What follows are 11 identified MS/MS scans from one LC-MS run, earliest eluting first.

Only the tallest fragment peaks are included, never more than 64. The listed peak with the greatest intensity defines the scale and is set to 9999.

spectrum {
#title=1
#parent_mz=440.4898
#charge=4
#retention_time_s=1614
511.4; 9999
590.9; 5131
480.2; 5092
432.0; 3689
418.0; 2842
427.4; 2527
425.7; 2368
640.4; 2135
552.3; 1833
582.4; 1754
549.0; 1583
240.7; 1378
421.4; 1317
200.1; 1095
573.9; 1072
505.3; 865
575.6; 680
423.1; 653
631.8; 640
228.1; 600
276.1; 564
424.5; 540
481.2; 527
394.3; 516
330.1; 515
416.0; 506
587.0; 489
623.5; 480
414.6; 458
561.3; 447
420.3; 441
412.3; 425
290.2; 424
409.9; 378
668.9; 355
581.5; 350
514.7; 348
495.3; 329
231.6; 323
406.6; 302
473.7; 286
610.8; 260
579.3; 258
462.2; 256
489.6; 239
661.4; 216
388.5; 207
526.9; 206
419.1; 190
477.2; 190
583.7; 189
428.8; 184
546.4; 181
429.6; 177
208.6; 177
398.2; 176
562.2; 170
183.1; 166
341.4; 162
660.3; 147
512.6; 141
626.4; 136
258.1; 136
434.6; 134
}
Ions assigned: 276.1 [y2 +TR] | 423.1 [y3 +M(+15.99)] | 480.2 [y4 +G] | 240.7 [y4^2] | 579.3 [y5 +V] | 526.9 [y10^2] | 590.9 [b9^2] | 640.4 [b10^2 +V] | 462.2 [y4-18] | 552.3 [b3-18] | 418.0 [y8-18^2 or y8-17^2] | 481.2 [y4 M+1]
Proposed sequence: (+229.16)-NLLHVTDTGVGM(+15.99)TR
Confidence: confident
PTMs: a TMT 6/10/11-plex tag on the N-terminus and oxidation on M12; Mass error: +0.2 ppm; Share of listed intensity explained: 34%; Order taken from the database: N1-H4, V5-G9, T13-R14

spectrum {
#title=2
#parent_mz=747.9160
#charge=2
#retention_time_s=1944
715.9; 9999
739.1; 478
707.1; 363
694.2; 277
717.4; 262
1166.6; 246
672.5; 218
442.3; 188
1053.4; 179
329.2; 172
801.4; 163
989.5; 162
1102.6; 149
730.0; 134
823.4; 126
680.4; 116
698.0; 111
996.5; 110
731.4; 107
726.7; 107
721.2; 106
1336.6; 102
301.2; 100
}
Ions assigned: 694.2 [y4] | 1166.6 [y8] | 329.2 [b1 +(+229.16)-V] | 442.3 [b2 +I] | 672.5 [b4 +TE] | 801.4 [b5 +E] | 301.2 [a1] | 739.1 [prec-18^2]
Proposed sequence: (+229.16)-VITEEM(+15.99)NGK(+229.16)
Confidence: probable
PTMs: a TMT 6/10/11-plex tag on the N-terminus, oxidation on M6 and a TMT 6/10/11-plex tag on K9; Mass error: +0.6 ppm; Share of listed intensity explained: 13%; Order taken from the database: T3-E4, M6-K9

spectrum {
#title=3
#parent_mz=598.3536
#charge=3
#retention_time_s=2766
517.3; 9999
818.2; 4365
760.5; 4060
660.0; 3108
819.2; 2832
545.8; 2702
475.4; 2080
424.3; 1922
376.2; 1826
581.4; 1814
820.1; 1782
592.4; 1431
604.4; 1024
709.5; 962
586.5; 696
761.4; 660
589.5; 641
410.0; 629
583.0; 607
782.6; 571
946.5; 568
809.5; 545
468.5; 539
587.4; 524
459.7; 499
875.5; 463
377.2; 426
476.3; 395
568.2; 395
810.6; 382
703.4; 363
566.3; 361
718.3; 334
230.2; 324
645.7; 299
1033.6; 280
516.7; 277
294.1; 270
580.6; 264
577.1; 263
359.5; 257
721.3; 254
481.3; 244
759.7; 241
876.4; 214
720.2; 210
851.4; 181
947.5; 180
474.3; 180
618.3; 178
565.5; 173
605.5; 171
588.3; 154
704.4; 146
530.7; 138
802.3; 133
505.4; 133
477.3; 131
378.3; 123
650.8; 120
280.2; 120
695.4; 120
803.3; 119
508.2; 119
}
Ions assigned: 376.2 [y1 +K(+229.16)] | 475.4 [y2 +V] | 604.4 [y3 +E] | 703.4 [y4 +V] | 760.5 [y5 +G] | 875.5 [y6 +D] | 946.5 [y7 +A] | 424.3 [b3^2 +(+229.16)-K(+229.16)ME] | 459.7 [b4^2 +A] | 1033.6 [b5 +D] | 517.3 [b5^2] | 545.8 [b6^2 +G] | 660.0 [b8^2 +VE] | 709.5 [b9^2 +V] | 592.4 [prec-18^3] | 377.2 [y1 M+1] | 476.3 [y2 M+1] | 605.5 [y3 M+1] | 704.4 [y4 M+1] | 761.4 [y5 M+1] | 876.4 [y6 M+1] | 947.5 [y7 M+1]
Proposed sequence: (+229.16)-K(+229.16)MEADGVEVK(+229.16)
Confidence: confident
PTMs: a TMT 6/10/11-plex tag on the N-terminus, a TMT 6/10/11-plex tag on K1 and a TMT 6/10/11-plex tag on K10; Mass error: +0.9 ppm; Share of listed intensity explained: 60%; Order taken from the database: K1-E3

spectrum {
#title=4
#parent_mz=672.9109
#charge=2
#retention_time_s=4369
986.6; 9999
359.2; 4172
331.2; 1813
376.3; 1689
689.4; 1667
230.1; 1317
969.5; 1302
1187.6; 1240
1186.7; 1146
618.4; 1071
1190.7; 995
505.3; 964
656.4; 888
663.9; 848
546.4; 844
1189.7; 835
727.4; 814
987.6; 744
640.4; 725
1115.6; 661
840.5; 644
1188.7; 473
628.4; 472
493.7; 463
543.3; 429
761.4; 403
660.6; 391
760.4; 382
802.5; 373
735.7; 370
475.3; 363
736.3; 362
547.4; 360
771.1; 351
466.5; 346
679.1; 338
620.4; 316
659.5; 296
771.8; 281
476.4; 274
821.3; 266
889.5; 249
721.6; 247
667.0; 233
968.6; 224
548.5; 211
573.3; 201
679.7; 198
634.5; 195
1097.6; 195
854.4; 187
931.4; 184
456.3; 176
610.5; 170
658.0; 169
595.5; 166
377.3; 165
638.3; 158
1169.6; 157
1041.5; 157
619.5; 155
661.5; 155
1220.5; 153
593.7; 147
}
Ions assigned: 376.3 [y1 +K(+229.16)] | 505.3 [y2 +E] | 618.4 [y3 +L] | 689.4 [y4 +A] | 802.5 [y5 +I] | 889.5 [y6 +S] | 986.6 [y7 +P] | 493.7 [y7^2] | 359.2 [b1 +(+229.16)-E] | 456.3 [b2 +P] | 543.3 [b3 +S] | 656.4 [b4 +I] | 727.4 [b5 +A] | 840.5 [b6 +L] | 969.5 [b7 +E] | 968.6 [y7-18] | 638.3 [b4-18] | 331.2 [a1] | 628.4 [a4] | 663.9 [prec-18^2] | 377.3 [y1 M+1] | 619.5 [y3 M+1] | 987.6 [y7 M+1]
Proposed sequence: (+229.16)-EPSIALEK(+229.16)
Confidence: confident
PTMs: a TMT 6/10/11-plex tag on the N-terminus and a TMT 6/10/11-plex tag on K8; Mass error: +0.5 ppm; Share of listed intensity explained: 64%; Order taken from the database: none

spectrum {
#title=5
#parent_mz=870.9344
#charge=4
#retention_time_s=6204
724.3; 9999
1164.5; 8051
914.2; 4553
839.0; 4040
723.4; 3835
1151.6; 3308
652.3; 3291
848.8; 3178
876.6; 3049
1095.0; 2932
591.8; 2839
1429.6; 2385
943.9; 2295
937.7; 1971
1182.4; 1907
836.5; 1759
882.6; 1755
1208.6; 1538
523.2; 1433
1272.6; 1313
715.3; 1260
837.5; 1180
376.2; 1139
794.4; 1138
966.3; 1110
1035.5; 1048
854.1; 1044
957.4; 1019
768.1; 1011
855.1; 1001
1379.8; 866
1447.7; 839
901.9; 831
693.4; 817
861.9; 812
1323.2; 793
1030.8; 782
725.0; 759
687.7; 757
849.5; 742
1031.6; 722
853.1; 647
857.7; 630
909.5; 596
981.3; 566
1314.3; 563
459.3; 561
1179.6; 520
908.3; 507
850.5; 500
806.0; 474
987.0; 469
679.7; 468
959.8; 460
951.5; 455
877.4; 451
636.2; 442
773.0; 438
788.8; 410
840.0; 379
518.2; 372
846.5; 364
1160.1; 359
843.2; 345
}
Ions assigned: 376.2 [y1 +K(+229.16)] | 523.2 [y2 +M(+15.99)] | 652.3 [y3 +E] | 723.4 [y4 +A] | 836.5 [y5 +L] | 1179.6 [y8 +NQT] | 773.0 [b9^2] | 901.9 [b11^2 +EE] | 966.3 [b12^2 +E] | 1095.0 [b14^2 +EQ] | 1151.6 [b15^2 +L] | 1208.6 [b16^2 +N] | 1272.6 [b17^2 +Q] | 1323.2 [b18^2 +T] | 1379.8 [b19^2 +L] | 882.6 [b4-17] | 957.4 [b12-18^2] | 1314.3 [b18-18^2]
Proposed sequence: (+229.16)-QPSK(+229.16)EEEEEEEEEQLNQTLAEM(+15.99)K(+229.16)
Confidence: confident
PTMs: a TMT 6/10/11-plex tag on the N-terminus, a TMT 6/10/11-plex tag on K4, oxidation on M22 and a TMT 6/10/11-plex tag on K23; Mass error: +0.4 ppm; Share of listed intensity explained: 30%; Order taken from the database: Q1-E9, E13-Q14

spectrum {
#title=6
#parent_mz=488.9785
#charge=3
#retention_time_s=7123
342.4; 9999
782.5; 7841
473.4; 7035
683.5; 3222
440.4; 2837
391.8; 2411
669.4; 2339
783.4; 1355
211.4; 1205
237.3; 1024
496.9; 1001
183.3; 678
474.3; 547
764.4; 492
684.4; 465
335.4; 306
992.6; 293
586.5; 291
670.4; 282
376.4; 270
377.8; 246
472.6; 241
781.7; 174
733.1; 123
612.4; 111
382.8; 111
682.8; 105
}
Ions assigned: 376.4 [y1 +K(+229.16)] | 473.4 [y2 +P] | 237.3 [y2^2] | 586.5 [y3 +L] | 683.5 [y4 +P] | 342.4 [y4^2] | 612.4 [b4] | 669.4 [b5 +G] | 335.4 [b5^2] | 782.5 [b6 +L] | 391.8 [b6^2] | 440.4 [b7^2 +P] | 992.6 [b8 +L] | 496.9 [b8^2] | 764.4 [b6-18] | 474.3 [y2 M+1] | 670.4 [b5 M+1] | 684.4 [y4 M+1] | 783.4 [b6 M+1]
Proposed sequence: (+229.16)-VPGEGLPLPK(+229.16)
Confidence: confident
PTMs: a TMT 6/10/11-plex tag on the N-terminus and a TMT 6/10/11-plex tag on K10; Mass error: +1.3 ppm; Share of listed intensity explained: 94%; Order taken from the database: V1-E4

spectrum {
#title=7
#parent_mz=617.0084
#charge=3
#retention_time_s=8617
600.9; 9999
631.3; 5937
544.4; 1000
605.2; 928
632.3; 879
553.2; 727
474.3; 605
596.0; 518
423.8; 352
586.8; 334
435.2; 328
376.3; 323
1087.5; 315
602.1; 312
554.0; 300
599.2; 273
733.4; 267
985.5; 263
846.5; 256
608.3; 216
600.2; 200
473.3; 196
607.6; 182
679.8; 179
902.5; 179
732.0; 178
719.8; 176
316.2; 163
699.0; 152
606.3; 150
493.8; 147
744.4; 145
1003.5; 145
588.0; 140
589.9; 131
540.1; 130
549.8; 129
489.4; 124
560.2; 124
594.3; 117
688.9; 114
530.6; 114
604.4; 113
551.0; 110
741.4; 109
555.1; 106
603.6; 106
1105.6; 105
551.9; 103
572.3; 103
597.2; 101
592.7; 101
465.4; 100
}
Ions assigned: 435.2 [y3 +PYR] | 631.3 [y5 +PV] | 733.4 [b4] | 846.5 [b5 +L] | 474.3 [b6^2 +T] | 553.2 [b8^2 +GT] | 985.5 [y9-18] | 1087.5 [b8-18] | 544.4 [b8-18^2] | 600.9 [b9-18^2] | 632.3 [y5 M+1]
Proposed sequence: (+229.16)-ELM(+15.99)NLTGTIPVPYR
Confidence: confident
PTMs: a TMT 6/10/11-plex tag on the N-terminus and oxidation on M3; Mass error: +0.8 ppm; Share of listed intensity explained: 72%; Order taken from the database: E1-N4, G7-T8, P10-V11, P12-R14

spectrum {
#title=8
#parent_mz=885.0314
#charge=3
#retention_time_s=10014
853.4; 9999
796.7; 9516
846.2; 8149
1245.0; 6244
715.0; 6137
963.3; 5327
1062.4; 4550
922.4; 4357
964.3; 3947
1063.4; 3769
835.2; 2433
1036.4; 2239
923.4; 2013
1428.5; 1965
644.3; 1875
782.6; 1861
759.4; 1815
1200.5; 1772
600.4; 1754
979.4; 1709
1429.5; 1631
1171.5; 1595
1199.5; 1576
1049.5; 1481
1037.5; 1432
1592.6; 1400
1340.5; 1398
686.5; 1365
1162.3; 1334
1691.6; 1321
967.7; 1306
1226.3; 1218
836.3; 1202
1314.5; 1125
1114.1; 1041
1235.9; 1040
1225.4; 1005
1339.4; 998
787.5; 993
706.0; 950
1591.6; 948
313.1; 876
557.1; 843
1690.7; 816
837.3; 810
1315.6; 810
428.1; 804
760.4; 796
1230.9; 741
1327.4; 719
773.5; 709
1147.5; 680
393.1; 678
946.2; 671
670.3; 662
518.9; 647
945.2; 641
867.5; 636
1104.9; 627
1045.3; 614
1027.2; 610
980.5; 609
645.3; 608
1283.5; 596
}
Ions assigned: 313.1 [y2 +FM(+15.99)] | 428.1 [y3 +D] | 557.1 [y4 +E] | 835.2 [y6 +DY] | 963.3 [y7 +Q] | 1062.4 [y8 +V] | 1225.4 [y9 +Y] | 1339.4 [y11 +GG] | 644.3 [b4] | 759.4 [b5 +D] | 922.4 [b6 +Y] | 979.4 [b7 +G] | 1036.4 [b8 +G] | 518.9 [b8^2] | 1199.5 [b9 +Y] | 600.4 [b9^2] | 1314.5 [b10 +D] | 686.5 [b11^2 +G] | 1428.5 [b12 +G] | 715.0 [b12^2] | 1591.6 [b13 +Y] | 796.7 [b13^2] | 1690.7 [b14 +V] | 846.2 [b14^2] | 967.7 [b16^2 +QD] | 1245.0 [b20^2] | 945.2 [y7-18] | 946.2 [y7-17] | 1045.3 [y8-17] | 706.0 [b12-18^2] | 787.5 [b13-18^2] | 1171.5 [a9 or b19^2] | 645.3 [b4 M+1] | 760.4 [b5 M+1] | 836.3 [y6 M+1] | 923.4 [b6 M+1] | 964.3 [y7 M+1] | 980.5 [b7 M+1] | 1037.5 [b8 M+1] | 1063.4 [y8 M+1] | 1315.6 [b10 M+1] | 1429.5 [b12 M+1]
Proposed sequence: (+229.16)-DDLADYGGYDGGYVQDYEDFM(+15.99)
Confidence: confident
PTMs: a TMT 6/10/11-plex tag on the N-terminus and oxidation on M21; Mass error: +1.3 ppm; Share of listed intensity explained: 75%; Order taken from the database: D1-A4

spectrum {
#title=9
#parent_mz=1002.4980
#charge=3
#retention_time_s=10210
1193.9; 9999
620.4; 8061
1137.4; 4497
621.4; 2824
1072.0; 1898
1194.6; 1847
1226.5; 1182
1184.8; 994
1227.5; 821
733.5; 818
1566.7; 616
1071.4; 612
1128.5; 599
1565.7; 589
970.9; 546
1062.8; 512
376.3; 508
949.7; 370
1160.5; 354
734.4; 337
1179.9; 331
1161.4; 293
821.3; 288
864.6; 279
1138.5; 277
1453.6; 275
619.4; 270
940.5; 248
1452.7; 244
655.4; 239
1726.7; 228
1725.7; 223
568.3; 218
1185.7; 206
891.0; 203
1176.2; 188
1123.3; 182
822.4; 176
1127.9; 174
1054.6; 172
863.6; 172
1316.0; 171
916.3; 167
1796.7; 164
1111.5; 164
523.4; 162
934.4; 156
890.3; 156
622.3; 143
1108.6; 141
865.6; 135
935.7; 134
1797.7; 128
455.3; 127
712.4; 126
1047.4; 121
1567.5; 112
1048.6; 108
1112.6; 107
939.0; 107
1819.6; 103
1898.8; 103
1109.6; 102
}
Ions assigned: 376.3 [y1 +K(+229.16)] | 523.4 [y2 +F] | 620.4 [y3 +P] | 733.5 [y4 +I] | 864.6 [y5 +M] | 1108.6 [y7 +DE] | 455.3 [b2 +(+229.16)-PQ] | 568.3 [b3 +L] | 655.4 [b4 +S] | 712.4 [b5 +G] | 940.5 [b9] | 1054.6 [b11 +GG] | 1111.5 [b12 +G] | 1226.5 [b13 +D] | 1452.7 [b15 +PE] | 1565.7 [b16 +L] | 1725.7 [b17 +C(+57.02)] | 949.7 [b19^2 +AT] | 1072.0 [b21^2 +DE] | 1137.4 [b22^2 +M] | 1193.9 [b23^2 +I] | 1184.8 [b23-18^2] | 621.4 [y3 M+1] | 734.4 [y4 M+1] | 865.6 [y5 M+1] | 1109.6 [y7 M+1] | 1112.6 [b12 M+1] | 1227.5 [b13 M+1] | 1453.6 [b15 M+1] | 1566.7 [b16 M+1] | 1726.7 [b17 M+1]
Proposed sequence: (+229.16)-PQLSGGGGGGGGDPELC(+57.02)ATDEMIPFK(+229.16)
Confidence: confident
PTMs: a TMT 6/10/11-plex tag on the N-terminus, carbamidomethylation on C17 and a TMT 6/10/11-plex tag on K26; Mass error: +1.5 ppm; Share of listed intensity explained: 80%; Order taken from the database: P1-Q2, P14-E15, A18-T19, D20-E21

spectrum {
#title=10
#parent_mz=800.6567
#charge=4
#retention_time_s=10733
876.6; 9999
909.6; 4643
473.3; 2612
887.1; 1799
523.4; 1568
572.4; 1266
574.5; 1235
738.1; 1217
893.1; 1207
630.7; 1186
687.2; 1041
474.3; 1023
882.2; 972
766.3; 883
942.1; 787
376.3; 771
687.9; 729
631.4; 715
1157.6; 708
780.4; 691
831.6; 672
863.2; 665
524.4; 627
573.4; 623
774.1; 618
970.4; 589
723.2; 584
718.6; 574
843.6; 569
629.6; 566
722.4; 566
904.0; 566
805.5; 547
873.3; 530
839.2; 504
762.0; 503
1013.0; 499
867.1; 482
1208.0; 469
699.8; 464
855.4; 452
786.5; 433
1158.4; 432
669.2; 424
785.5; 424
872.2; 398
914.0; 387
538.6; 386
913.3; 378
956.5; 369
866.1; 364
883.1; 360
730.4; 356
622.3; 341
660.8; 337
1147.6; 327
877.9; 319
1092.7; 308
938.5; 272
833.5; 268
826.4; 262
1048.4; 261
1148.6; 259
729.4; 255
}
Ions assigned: 376.3 [y1 +K(+229.16)] | 523.4 [y2 +F] | 914.0 [y15^2] | 1048.4 [b7] | 1147.6 [b8 +V] | 574.5 [b8^2] | 738.1 [b11^2 +IIT] | 572.4 [a3] | 524.4 [y2 M+1] | 1148.6 [b8 M+1]
Proposed sequence: (+229.16)-QNQDAFDVIITDSSDPM(+15.99)GPAESLFK(+229.16)
Confidence: probable
PTMs: a TMT 6/10/11-plex tag on the N-terminus, oxidation on M17 and a TMT 6/10/11-plex tag on K25; Mass error: +5.6 ppm; Share of listed intensity explained: 14%; Order taken from the database: Q1-D7, D12-L23

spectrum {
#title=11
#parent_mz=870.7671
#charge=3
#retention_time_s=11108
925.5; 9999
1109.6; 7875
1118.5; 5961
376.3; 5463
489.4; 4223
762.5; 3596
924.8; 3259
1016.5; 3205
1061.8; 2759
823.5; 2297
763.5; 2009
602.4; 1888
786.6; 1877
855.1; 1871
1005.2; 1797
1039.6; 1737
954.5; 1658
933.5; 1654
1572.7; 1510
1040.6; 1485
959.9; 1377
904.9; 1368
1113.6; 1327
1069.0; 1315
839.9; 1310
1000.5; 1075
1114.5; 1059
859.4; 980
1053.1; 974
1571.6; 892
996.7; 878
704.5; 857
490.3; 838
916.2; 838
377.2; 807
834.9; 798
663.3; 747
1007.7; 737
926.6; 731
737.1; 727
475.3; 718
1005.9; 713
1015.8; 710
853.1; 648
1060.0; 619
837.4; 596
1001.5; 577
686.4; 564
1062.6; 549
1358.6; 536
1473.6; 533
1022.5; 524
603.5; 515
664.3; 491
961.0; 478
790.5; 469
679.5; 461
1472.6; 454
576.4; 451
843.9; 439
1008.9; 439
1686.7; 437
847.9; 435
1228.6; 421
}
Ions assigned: 376.3 [y1 +K(+229.16)] | 489.4 [y2 +L] | 602.4 [y3 +I] | 762.5 [y4 +C(+57.02)] | 925.5 [y5 +Y] | 1039.6 [y6 +N] | 663.3 [b4] | 837.4 [b6 +SS] | 1000.5 [b7 +Y] | 1113.6 [b8 +L] | 1228.6 [b9 +D] | 679.5 [b10^2 +E] | 1472.6 [b11 +D] | 737.1 [b11^2] | 1571.6 [b12 +V] | 786.6 [b12^2] | 924.8 [b14^2 +NY] | 1005.2 [b15^2 +C(+57.02)] | 1061.8 [b16^2 +I] | 1022.5 [y6-17] | 377.2 [y1 M+1] | 490.3 [y2 M+1] | 603.5 [y3 M+1] | 763.5 [y4 M+1] | 926.6 [y5 M+1] | 1001.5 [b7 M+1] | 1114.5 [b8 M+1]
Proposed sequence: (+229.16)-NDGFSSYLDEDVNYC(+57.02)ILK(+229.16)
Confidence: confident
PTMs: a TMT 6/10/11-plex tag on the N-terminus, carbamidomethylation on C15 and a TMT 6/10/11-plex tag on K18; Mass error: +2.7 ppm; Share of listed intensity explained: 51%; Order taken from the database: N1-F4

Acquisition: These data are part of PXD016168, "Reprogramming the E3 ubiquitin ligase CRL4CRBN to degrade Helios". The sample originates from Homo sapiens. Sample details: run type: fraction series; strain: Jurkat; material: cells; health: T-cell acute lymphoblastic leukemia cell line; time: 4 hours; tmt channels: vehicle (DMSO) x3, ALV1 1 µM, ALV2 1 µM; fraction: 2. Proteins were digested with trypsin. These are CID spectra acquired on Orbitrap Fusion Lumos. The fragment scans are low resolution (about ±0.5 m/z).